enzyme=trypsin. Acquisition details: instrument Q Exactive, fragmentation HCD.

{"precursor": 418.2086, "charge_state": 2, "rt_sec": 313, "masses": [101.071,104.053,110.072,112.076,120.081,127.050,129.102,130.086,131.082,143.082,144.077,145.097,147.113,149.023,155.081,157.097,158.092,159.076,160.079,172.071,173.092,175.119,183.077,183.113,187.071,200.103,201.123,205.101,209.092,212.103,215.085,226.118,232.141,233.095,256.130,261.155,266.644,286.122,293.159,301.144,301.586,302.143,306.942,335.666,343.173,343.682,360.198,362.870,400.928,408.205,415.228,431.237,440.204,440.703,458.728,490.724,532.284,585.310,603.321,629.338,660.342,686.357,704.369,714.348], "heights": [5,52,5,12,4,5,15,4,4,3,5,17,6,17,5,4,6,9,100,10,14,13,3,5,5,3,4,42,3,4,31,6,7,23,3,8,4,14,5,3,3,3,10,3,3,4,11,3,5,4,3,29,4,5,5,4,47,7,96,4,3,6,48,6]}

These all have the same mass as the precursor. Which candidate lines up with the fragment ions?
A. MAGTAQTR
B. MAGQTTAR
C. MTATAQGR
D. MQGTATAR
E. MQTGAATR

Answer: C
Matches (b and y ions) = 2 for A, 2 for B, 9 for C, 2 for D and 2 for E.

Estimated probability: 0.99
Assigned peaks: imm(Q) 101.071, imm(M) 104.053, int. TA-CO 145.097, int. TA-H2O 155.081, y1-NH3 158.092, int. TA 173.092, y1 175.119, int. AQ 200.103, a2 205.101, b2-H2O 215.085, y2 232.141, b2 233.095, y5^2 266.644, b3-H2O 286.122, y6-H2O^2 293.159, y3-NH3 343.173, y7-H2O^2 343.682, y3 360.198, y4 431.237, y5 532.284, y6-H2O 585.310, y6 603.321, y7-H2O 686.357, y7 704.369